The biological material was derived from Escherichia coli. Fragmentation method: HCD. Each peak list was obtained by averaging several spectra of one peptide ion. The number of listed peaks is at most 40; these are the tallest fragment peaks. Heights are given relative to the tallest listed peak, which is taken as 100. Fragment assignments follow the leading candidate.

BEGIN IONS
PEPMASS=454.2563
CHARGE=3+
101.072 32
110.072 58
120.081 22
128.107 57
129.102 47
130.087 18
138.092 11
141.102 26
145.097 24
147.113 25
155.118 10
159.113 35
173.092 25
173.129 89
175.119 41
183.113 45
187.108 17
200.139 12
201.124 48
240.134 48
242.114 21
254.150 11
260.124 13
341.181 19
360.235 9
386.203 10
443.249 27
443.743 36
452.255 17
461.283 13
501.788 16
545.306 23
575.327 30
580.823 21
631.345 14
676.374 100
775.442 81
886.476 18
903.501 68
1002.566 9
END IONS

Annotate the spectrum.
175.12 → y1
360.24 → y3
461.28 → y4
575.33 → y5
676.37 → y6
775.44 → y7
903.50 → y8
452.26 → y8++
1002.57 → y9
501.79 → y9++
545.31 → y10++
580.82 → y11++
631.35 → y12++
201.12 → b2
886.48 → y8-NH3
443.25 → y8-H2O++
443.74 → y8-NH3++
183.11 → b2-H2O
254.15 → b3-H2O
341.18 → b4-H2O
173.13 → a2
145.10 → TA-CO internal
159.11 → SV-CO internal
173.09 → TA internal
187.11 → SV internal
242.11 → TAS-H2O internal
260.12 → TAS internal
386.20 → ASVQ internal
101.07 → imm. Q

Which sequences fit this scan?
{"VTASVQVTNTGKR": 0.99}

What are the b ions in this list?
b2.